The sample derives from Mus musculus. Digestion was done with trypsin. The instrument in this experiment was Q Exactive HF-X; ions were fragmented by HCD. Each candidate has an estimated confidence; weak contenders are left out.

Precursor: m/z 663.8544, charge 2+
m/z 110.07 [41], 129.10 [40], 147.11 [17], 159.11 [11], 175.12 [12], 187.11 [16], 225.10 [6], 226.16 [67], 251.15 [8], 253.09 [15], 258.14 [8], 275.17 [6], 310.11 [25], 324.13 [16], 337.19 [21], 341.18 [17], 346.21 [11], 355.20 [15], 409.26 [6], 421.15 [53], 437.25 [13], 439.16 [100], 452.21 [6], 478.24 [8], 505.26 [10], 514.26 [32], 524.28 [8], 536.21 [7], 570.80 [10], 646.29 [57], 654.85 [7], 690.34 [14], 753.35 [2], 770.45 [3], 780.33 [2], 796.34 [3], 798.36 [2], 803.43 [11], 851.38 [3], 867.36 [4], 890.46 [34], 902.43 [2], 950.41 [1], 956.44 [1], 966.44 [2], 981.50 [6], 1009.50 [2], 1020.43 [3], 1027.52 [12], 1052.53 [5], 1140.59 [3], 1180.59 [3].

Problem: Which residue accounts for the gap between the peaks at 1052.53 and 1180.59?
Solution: Difference 128.06, in line with glutamine (Q) (residue mass 128.06).

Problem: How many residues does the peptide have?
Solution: 13 residues in total.

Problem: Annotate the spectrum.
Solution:
110.07  imm H
129.10  y1-H2O+
147.11  y1+
159.11  a2+
187.11  b2+
258.14  y2-NH3+
275.17  y2+
346.21  y3+
409.26  a4+
437.25  b4+
505.26  y10-H2O++
514.26  y10++
524.28  b5+
570.80  y11++
654.85  precursor-H2O++
690.34  y7+
803.43  y8+
890.46  y9+
981.50  b10+
1009.50  y10-H2O+
1027.52  y10+
1052.53  b11+
1180.59  b12+

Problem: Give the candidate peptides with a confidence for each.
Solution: {"SVIHSLGSAEAQK": "99%"}

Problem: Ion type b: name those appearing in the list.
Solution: b2, b4, b5, b10, b11 and b12.

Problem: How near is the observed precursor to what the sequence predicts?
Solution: A theoretical m/z of 663.8542 puts the error at +0.2 ppm.

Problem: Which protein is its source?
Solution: Paternally-expressed gene 3 protein (Peg3, Q3URU2), residues 663 to 675.